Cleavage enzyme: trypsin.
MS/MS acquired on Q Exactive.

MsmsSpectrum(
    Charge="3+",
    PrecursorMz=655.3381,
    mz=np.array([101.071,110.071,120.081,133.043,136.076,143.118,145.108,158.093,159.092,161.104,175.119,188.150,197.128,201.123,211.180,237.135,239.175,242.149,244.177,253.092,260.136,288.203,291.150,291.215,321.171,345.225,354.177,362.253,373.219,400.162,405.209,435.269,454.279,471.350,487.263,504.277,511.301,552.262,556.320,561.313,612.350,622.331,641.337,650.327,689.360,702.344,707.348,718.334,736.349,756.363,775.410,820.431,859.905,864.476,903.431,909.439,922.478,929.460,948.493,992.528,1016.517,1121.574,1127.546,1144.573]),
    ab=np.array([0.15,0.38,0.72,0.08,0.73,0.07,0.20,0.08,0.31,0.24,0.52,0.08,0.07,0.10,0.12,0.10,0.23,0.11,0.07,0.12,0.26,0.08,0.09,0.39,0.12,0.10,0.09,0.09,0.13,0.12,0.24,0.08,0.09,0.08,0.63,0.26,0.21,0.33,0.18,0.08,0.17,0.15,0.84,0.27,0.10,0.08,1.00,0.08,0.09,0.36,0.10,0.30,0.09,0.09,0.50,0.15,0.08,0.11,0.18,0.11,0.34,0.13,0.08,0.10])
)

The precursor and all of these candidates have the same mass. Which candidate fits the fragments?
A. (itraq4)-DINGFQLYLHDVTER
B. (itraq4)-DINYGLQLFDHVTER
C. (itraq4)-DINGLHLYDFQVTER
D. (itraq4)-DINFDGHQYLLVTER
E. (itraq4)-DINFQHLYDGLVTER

Option B: (itraq4)-DINYGLQLFDHVTER. Series b and y, matched ions: 7 for A, 16 for B, 6 for C, 6 for D and 6 for E.

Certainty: high, 99%
What each peak is: 175.12 (y_1) | 405.21 (y_3) | 504.28 (y_4) | 641.34 (y_5) | 321.17 (y_5(2+)) | 756.36 (y_6) | 903.43 (y_7) | 1016.52 (y_8) | 1144.57 (y_9) | 260.14 (b_1) | 373.22 (b_2) | 487.26 (b_3) | 650.33 (b_4) | 707.35 (b_5) | 820.43 (b_6) | 948.49 (b_7) | 158.09 (y_1-NH3) | 1127.55 (y_9-NH3) | 345.23 (a_2) | 622.33 (a_4) | 201.12 (VT internal) | 237.14 (HV internal) | 242.15 (LQ internal) | 253.09 (DH internal) | 400.16 (FDH internal) | 101.07 (Q immonium) | 110.07 (H immonium) | 120.08 (F immonium) | 136.08 (Y immonium) | 145.11 (whole tag)